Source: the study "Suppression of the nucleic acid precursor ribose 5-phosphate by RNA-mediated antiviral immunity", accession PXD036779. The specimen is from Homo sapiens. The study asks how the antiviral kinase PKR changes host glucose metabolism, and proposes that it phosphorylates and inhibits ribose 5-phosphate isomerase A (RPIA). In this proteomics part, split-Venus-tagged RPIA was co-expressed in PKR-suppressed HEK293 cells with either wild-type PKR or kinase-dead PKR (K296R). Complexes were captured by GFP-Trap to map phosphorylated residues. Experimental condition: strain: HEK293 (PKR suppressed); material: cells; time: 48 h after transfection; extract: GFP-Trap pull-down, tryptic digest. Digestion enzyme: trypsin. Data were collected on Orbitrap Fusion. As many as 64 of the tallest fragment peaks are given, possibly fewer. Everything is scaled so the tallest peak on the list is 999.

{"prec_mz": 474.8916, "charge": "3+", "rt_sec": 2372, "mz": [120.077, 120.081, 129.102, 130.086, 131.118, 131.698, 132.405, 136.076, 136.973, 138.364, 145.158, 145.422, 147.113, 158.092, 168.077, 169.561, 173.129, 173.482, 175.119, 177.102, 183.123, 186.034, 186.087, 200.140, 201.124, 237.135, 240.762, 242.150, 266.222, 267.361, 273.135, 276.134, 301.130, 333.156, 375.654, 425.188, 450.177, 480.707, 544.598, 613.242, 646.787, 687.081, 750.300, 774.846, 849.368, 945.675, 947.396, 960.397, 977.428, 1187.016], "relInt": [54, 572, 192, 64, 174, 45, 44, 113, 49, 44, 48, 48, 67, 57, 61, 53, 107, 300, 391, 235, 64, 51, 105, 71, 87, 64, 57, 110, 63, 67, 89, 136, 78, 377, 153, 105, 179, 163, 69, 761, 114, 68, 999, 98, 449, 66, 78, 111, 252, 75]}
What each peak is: y1+ +R (175.119), y3+ +C[Carbamidomethyl]D (450.177), y4+ +Y (613.242), y5+ +H (750.300), y5++ (375.654), y6+ +V (849.368), y6++ (425.188), y7+ +Q (977.428), b2+ +IQ (242.150), y1-NH3+ (158.092), y7-NH3+ (960.397), y7-NH3++ (480.707), int. QG (186.087), int. VH (237.135), int. HY-CO (273.135), int. FQ (276.134), int. HY (301.130), int. QGF (333.156), immonium F (120.081), immonium Y (136.076)
Peptide: IQGFQVHYC[Carbamidomethyl]DR - very high, 99%
Mods: carbamidomethylation on C9 | Error: +1.4 ppm | Protein match: Isoform 7 of Double-stranded RNA-binding protein Staufen homolog 2 (STAU2, Q9NUL3-7) | Order not shown by the fragments: I1-Q2, G3-F4, C9-D10